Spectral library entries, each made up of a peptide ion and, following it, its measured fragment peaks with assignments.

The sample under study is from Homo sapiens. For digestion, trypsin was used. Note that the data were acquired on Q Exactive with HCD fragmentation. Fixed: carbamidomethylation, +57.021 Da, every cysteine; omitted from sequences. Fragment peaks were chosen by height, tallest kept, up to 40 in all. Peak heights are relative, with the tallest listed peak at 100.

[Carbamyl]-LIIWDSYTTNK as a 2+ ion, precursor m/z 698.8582
(116.071 6)
(120.081 20)
(129.102 74) = a1
(130.065 4)
(133.086 24)
(136.076 18) = immonium Y
(141.102 13)
(147.113 5) = y1
(157.097 83) = b1
(159.092 12) = immonium W
(169.134 6)
(175.119 10)
(183.149 5)
(185.165 4)
(197.128 6)
(199.181 16) = internal II-CO
(225.043 5)
(225.123 20)
(227.175 10) = internal II
(231.098 4)
(239.095 11)
(242.186 17) = a2
(243.134 17)
(261.155 11) = y2
(270.181 100) = b2
(295.103 5)
(299.060 4)
(300.171 5) = internal IW
(342.203 5)
(383.263 10) = b3
(388.230 14)
(463.252 6) = y4
(516.327 5)
(605.710 4)
(713.344 10) = y6
(757.455 8)
(828.362 5) = y7
(828.502 4)
(1014.447 10) = y8
(1361.338 4)
Est. probability: 90%